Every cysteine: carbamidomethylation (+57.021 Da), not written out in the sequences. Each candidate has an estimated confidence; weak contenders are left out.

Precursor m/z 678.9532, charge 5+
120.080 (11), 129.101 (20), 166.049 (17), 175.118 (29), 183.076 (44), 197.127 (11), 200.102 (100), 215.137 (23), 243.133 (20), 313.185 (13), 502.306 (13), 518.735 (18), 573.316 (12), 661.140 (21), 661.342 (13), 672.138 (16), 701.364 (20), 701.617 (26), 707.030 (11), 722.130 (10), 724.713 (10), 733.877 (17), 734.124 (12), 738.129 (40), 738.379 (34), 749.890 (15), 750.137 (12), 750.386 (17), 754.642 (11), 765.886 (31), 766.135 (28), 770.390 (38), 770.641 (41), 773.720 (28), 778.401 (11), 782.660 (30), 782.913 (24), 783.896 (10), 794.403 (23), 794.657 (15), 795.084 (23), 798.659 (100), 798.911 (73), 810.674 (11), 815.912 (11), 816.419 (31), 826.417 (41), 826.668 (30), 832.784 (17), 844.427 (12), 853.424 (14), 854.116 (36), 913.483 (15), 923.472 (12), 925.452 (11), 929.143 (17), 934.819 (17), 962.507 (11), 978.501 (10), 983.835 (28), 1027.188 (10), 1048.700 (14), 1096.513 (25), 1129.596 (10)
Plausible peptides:
1. AQLEFNQIKAEIERKLAEKDEEM(ox)EQAKR	0.90
PTMs: oxidation on M23
Chemical formula: C144H240N42O50S
Theoretical neutral mass: 3389.7249 Da
Precursor mass error: +1.4 ppm
Backbone bonds with an ion: 11 of 27
Observed mass: 3389.730 Da
Fragment ions: [(120.080, "immonium F"), (175.118, "y1"), (183.076, "b2-NH3"), (200.102, "b2"), (313.185, "b3"), (502.306, "y4"), (518.735, "y8^2+"), (707.030, "y17^3+"), (773.720, "y19^3+"), (816.419, "y20^3+"), (854.116, "y21^3+"), (934.819, "y23^3+"), (983.835, "y24^3+")]

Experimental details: Sample origin: Homo sapiens. Recorded for this sample: clinical group: histologically normal; time: fetal; material: heart; extract: basic reversed-phase peptide fractionation; method: basic reversed-phase fractionation, LTQ Orbitrap Elite; fraction: 29. Protease: trypsin. MS/MS fragmentation: HCD.